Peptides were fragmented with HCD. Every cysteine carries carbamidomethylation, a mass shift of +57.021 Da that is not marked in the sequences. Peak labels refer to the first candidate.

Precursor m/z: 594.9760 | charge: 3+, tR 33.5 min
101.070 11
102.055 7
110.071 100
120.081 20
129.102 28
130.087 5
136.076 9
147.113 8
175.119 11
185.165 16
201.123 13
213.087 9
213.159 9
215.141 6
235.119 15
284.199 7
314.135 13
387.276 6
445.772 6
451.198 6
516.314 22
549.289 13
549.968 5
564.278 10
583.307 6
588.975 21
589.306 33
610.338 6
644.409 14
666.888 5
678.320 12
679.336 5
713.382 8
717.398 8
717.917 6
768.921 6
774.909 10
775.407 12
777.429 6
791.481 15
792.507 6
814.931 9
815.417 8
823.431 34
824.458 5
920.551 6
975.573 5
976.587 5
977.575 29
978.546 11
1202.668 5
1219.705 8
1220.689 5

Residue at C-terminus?
Residue: arginine (R).

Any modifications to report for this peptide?
No, none.

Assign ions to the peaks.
{"immonium Q": 101.070, "immonium E": 102.055, "immonium H": 110.071, "immonium F": 120.081, "y1": 175.119, "int. LV-CO": 185.165, "int. PD": 213.087, "int. LV": 213.159, "int. TL": 215.141, "b2": 235.119, "int. PDT": 314.135, "y3": 387.276, "b4": 451.198, "y4": 516.314, "y14(3+)": 549.289, "b5": 564.278, "parent-H2O(3+)": 588.975, "parent-NH3(3+)": 589.306, "y5": 644.409, "b6": 678.320, "y12(2+)": 717.398, "y13(2+)": 774.909, "y13(2+) iso1": 775.407, "y6": 791.481, "y14(2+)": 823.431}

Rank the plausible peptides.
HPDTLNQGEFKELVR - 0.99